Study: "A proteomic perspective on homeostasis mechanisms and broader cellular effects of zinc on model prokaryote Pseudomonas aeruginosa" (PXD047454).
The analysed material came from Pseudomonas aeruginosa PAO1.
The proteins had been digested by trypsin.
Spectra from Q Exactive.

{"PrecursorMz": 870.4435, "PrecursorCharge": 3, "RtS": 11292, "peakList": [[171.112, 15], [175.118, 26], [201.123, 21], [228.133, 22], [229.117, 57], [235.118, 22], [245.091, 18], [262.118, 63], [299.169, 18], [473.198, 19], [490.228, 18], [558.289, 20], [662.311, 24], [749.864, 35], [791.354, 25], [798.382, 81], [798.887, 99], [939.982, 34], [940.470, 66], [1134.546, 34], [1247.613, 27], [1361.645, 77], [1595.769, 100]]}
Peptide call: IDFNLQGLLPHNIETIEEQTER
Probability correct: 0.99
Modifications: none; Formula: C114H181N31O39; Error: -1.8 ppm; Intensity explained: 89%; Bonds covered: 11 of 21; Stretches of unproven order: I1-D2, F3-N4, L5-Q6, G7-L9, E14-I16, E18-E21
Identified fragments:
1595.769	y13
798.887	y13++ M+1
798.382	y13++
1361.645	y11
262.118	internal-FN
229.117	b2
749.864	y12++
1134.546	y9
939.982	y16++
1247.613	y10
175.118	y1
791.354	y6
662.311	y5
235.118	internal-PH
228.133	internal-NL
201.123	a2
473.198	b4-NH3
299.169	internal-LQG
490.228	b4
171.112	internal-GL